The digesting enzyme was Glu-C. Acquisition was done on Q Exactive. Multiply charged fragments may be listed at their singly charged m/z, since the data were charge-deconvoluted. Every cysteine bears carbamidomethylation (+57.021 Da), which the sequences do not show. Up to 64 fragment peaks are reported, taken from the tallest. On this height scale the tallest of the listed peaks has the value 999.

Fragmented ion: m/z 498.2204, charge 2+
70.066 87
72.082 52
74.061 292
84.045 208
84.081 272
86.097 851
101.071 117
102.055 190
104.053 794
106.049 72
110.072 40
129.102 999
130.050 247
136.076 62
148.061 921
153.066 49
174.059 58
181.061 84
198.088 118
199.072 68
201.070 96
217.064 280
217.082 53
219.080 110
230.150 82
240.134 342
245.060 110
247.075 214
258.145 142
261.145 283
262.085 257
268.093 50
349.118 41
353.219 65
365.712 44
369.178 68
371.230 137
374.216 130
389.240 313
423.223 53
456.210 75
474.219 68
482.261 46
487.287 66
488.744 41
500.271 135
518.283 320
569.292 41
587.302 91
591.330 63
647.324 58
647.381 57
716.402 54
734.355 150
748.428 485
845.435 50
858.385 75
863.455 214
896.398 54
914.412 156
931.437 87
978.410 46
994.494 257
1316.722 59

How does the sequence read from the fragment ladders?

From precursor m/z 498.2204 and charge 2+, the neutral mass comes to 994.426 Da.

y fragments, read from the C-terminus, starting with one water and one proton (19.018):
y1 148.061: +129.043 = E
y2 261.145: +113.084 = L/I
y3 389.240: +128.095 = K
y4 518.283: +129.043 = E
y5 647.324: +129.041 = E
y6 734.355: +87.031 = S
Last y ion to whole peptide (MH+): 261.08 = maybe C(+57.02) + T, or M(+15.99) + N; order not shown

We read the b series from the N-terminus, starting from a proton (1.007):
b2 262.085: +261.078 = maybe C(+57.02) + T, or M(+15.99) + N; order not shown
b3 349.118: +87.033 = S

Putting the steps together: {261.078}SEEKLE. This is not a full sequence. L is written for L/I.

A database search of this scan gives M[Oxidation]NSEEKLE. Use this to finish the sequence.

261.078: M[Oxidation]N, 261.078 by calculation
Peptide mass: 994.428 Da (calculated).

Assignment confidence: 0.99
Matched peaks: 84.05 = Imm-E-H2O | 84.08 = Imm-K-NH3 | 86.10 = Imm-L/I | 102.06 = Imm-E | 104.05 = Imm-M | 130.05 = y1-H2O | 148.06 = y1 | 198.09 = b2-CH4SO | 199.07 = int(SE-H2O) | 217.08 = int(SE) | 230.15 = int(EK-CO) | 240.13 = int(EK-H2O) | 245.06 = b2-NH3 | 258.15 = int(EK) | 261.15 = y2 | 262.09 = b2 | 349.12 = b3 | 371.23 = y3-H2O | 389.24 = y3 | 474.22 = int(SEEK) | 500.27 = y4-H2O | 518.28 = y4 | 647.32 = y5 | 734.36 = y6